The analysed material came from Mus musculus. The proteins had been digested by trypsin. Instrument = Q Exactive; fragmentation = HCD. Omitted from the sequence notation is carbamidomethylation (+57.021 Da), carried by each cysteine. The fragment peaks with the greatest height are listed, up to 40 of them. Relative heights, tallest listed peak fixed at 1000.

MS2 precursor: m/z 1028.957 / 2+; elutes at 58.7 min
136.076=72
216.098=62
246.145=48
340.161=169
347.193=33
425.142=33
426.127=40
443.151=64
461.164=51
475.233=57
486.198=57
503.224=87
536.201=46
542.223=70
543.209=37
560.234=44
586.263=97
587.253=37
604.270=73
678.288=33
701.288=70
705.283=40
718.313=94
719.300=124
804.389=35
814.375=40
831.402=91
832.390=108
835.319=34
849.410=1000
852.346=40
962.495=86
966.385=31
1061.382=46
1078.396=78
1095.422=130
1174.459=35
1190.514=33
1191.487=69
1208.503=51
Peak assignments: 849.410 is y8 | 340.161 is int. PGGQ | 1095.422 is b10 | 832.390 is y8-NH3 | 831.402 is y8-H2O | 503.224 is int. PGGQY | 962.495 is y9 | 1078.396 is b10-NH3 | 604.270 is int. PGGQYT | 136.076 is Y immonium | 542.223 is b6-H2O | 1191.487 is b11-NH3 | 443.151 is b5-H2O | 216.098 is int. TN | 461.164 is b5 | 1208.503 is b11 | 246.145 is y2 | 536.201 is int. YENE | 560.234 is b6 | 705.283 is b7-H2O | 852.346 is b8 | 543.209 is b6-NH3 | 835.319 is b8-NH3 | 347.193 is y3 | 966.385 is b9
Candidates: {"SGNSDVYENEIPGGQYTNL": "90%"}
PTMs: none
Molecular formula: C87H129N23O35
Monoisotopic mass: 2055.9021 Da
Backbone bonds with an ion: 8 of 18
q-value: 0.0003
Observed mass: 2055.899 Da
Cleavage: one end was not made by the enzyme
Order taken from the database: S1-D5, Y7-E8, P12-Y16, N18-L19